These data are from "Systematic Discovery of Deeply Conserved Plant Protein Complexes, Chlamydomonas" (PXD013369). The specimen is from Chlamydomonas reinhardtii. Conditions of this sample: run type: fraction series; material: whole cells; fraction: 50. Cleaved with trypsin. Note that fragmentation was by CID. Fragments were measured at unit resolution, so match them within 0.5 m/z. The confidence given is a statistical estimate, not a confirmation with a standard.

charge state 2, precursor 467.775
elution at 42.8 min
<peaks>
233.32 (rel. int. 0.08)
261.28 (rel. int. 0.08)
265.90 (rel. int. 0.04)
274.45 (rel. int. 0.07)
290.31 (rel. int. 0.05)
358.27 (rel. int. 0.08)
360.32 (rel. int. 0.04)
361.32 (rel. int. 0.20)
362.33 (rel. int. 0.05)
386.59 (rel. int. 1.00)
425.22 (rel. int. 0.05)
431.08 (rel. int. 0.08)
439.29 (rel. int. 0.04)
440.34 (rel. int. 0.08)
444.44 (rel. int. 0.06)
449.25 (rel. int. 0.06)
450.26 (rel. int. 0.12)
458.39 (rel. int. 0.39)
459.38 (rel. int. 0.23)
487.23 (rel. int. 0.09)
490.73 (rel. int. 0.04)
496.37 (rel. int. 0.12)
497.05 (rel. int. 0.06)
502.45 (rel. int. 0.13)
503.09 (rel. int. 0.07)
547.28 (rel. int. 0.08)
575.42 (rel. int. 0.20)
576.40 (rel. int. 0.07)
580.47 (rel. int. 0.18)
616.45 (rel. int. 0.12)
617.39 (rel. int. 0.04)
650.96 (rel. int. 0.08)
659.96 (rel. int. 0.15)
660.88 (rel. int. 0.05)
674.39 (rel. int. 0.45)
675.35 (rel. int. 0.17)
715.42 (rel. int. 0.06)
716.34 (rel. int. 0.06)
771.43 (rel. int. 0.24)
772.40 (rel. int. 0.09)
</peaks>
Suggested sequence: YPVMLLAK
Posterior probability: 95%
Other contenders: nothing close
Mods: none; Chemical formula: C45H75N9O10S; Calculated mass: 933.5358 Da; Share of listed intensity explained: 51%; Bonds covered: 4 of 7; Observed mass: 933.535 Da; Order not shown by the fragments: L5-K8
Assignments: y(4) 444.44 | y(5) 575.42 | y(6) 674.39 | y(7) 771.43 | y(7)²⁺ 386.59 | b(2) 261.28 | b(3) 360.32 | p-H2O²⁺ 458.39 | y(6) iso1 675.35 | y(7) iso1 772.40